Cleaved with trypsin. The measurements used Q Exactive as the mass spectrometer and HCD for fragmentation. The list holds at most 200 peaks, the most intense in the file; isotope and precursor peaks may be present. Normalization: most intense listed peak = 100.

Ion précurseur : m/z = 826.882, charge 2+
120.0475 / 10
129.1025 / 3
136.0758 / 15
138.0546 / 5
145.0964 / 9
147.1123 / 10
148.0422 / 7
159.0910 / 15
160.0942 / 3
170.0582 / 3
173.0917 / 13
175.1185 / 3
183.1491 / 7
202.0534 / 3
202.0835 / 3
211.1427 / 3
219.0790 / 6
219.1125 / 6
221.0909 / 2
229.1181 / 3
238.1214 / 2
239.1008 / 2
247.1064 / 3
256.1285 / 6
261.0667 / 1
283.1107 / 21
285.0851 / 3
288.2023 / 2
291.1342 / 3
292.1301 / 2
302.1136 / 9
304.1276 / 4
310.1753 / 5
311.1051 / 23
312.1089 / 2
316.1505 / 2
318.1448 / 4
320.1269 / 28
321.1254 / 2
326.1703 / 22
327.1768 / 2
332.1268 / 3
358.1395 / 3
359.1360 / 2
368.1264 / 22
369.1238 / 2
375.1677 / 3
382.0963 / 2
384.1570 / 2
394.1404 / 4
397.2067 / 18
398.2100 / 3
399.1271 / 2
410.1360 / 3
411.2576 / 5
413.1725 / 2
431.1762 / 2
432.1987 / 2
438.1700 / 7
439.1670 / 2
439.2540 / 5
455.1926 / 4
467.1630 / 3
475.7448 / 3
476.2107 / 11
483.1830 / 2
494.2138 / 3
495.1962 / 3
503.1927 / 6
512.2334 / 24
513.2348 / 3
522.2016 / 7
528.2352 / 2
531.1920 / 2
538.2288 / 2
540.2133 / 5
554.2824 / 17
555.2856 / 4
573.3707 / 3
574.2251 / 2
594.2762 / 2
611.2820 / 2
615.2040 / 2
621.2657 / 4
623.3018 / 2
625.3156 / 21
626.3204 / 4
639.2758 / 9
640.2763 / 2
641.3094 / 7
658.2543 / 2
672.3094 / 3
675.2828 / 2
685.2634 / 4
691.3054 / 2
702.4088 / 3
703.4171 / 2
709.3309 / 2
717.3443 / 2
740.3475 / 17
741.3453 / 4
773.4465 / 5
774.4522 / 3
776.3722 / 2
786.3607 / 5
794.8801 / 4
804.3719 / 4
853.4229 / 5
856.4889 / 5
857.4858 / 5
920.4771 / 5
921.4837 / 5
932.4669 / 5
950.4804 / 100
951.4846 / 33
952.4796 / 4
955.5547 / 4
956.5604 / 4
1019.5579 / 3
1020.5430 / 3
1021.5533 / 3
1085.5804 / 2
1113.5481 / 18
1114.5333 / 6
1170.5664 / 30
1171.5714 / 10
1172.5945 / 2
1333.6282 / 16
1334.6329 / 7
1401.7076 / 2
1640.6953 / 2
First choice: TAM[+15.9949]YGYPIDIDSYK
P(correct): 99%
Explained intensity: 72%
Bonds covered: 12 of 13
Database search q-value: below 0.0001
Fragment annotation:
129.1025  y1-H2O+
136.0758  imm Y
145.0964  a2+
147.1123  y1+
173.0917  b2+
183.1491  internal PI-CO
211.1427  internal PI
219.0790  internal AM[+15.9949]
221.0909  internal YG
229.1181  internal ID
256.1285  b3-CH4SO+
283.1107  internal M[+15.9949]Y-CO
292.1301  a3+
302.1136  b3-H2O+
310.1753  y2+
311.1051  internal M[+15.9949]Y
312.1089  internal M[+15.9949]Y iso1
316.1505  internal IDS
318.1448  internal GYP
320.1269  b3+
326.1703  internal PID
327.1768  internal PID iso1
368.1264  internal M[+15.9949]YG
384.1570  internal YGY
397.2067  y3+
398.2100  y3+ iso1
431.1762  internal DIDS
439.1670  internal AM[+15.9949]YG
439.2540  internal PIDI
475.7448  y8++
476.2107  b5-CH4SO+
512.2334  y4+
513.2348  y4+ iso1
522.2016  b5-H2O+
531.1920  internal M[+15.9949]YGY
540.2133  b5+
554.2824  internal PIDID
555.2856  internal PIDID iso1
625.3156  y5+
626.3204  y5+ iso1
639.2758  b6-CH4SO+
640.2763  b6-CH4SO+ iso1
641.3094  internal PIDIDS
685.2634  b6-H2O+
740.3475  y6+
741.3453  y6+ iso1
794.8801  p-CH4SO++
853.4229  y7+
932.4669  y8-H2O+
950.4804  y8+
951.4846  y8+ iso1
952.4796  y8+ iso2
1113.5481  y9+
1170.5664  y10+
1171.5714  y10+ iso1
1333.6282  y11+
1334.6329  y11+ iso1